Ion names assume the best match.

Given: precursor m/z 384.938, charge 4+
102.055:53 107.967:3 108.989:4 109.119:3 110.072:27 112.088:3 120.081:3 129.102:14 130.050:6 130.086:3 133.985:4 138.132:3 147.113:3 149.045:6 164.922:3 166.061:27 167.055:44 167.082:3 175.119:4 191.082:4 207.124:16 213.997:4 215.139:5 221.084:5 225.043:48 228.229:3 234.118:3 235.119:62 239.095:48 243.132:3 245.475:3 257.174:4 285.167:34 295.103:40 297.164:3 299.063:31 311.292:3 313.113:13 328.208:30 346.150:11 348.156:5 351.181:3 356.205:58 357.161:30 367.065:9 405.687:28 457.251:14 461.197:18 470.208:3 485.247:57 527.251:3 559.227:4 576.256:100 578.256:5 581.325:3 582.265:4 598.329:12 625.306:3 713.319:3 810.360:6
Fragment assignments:
E immonium: 102.06
H immonium: 110.07
R-NH3 immonium: 112.09
y1: 175.12
internal PH-CO: 207.12
internal EL-CO: 215.14
b5-H2O++: 234.12
internal PH: 235.12
internal EL: 243.13
a3: 257.17
b3: 285.17
a4: 328.21
y6-H2O++: 348.16
b4: 356.21
y6++: 357.16
y7++: 405.69
a5: 457.25
y4-H2O: 461.20
y8++: 470.21
b5: 485.25
y5-NH3: 559.23
y5: 576.26
y10-H2O++: 582.27
b6: 598.33
y6: 713.32
y7: 810.36
Best candidate: RAGAELEPHPC[+57.0215]SGR
Certainty: confident, 99%
Modified residues: carbamidomethylation on C11
Cleavages seen: 8 of 13
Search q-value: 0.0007
Protein's organism: Mus musculus

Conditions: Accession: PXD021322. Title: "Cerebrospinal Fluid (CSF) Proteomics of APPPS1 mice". This one is from Mus musculus. Recorded for this sample: material: cerebrospinal fluid; time: adult. Digested with trypsin. Mass spectrometer: Q Exactive. Fragmentation method: HCD.